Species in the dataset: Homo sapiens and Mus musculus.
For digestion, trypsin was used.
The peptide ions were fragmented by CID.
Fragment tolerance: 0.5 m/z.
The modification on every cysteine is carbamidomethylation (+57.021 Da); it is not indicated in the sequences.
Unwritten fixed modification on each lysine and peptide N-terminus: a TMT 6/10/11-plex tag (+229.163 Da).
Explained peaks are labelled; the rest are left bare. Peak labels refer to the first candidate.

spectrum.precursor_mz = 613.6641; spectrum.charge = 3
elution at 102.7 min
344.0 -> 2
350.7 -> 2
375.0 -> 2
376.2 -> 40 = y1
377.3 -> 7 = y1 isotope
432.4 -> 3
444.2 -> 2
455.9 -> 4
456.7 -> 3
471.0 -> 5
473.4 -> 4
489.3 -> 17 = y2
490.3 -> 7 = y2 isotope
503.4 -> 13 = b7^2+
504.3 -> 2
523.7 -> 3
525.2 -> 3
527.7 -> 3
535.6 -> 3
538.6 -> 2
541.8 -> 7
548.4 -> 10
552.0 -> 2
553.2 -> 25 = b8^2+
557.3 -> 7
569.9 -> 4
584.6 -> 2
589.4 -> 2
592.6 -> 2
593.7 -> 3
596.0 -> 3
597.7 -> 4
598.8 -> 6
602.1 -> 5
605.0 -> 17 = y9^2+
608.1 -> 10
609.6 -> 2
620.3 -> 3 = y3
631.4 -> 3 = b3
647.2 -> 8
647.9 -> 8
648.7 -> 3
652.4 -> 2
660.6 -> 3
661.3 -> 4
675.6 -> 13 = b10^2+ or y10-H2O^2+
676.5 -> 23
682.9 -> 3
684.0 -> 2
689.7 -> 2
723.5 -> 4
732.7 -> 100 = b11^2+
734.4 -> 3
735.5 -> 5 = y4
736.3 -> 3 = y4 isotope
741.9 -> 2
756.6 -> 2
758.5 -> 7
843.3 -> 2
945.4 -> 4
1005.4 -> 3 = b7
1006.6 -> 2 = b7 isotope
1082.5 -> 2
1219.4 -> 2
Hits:
1) QLCSSAEVDMIK (secure)
Modifications: only the fixed ones
Chemical formula: C72[13C]8H137N17[15N]2O25S2
Monoisotopic mass: 1837.9684 Da
Intensity explained: 56%
Bonds covered: 6 of 11
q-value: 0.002
Neutral mass: 1837.970 Da
Order taken from the database: Q1-C3, S4-E7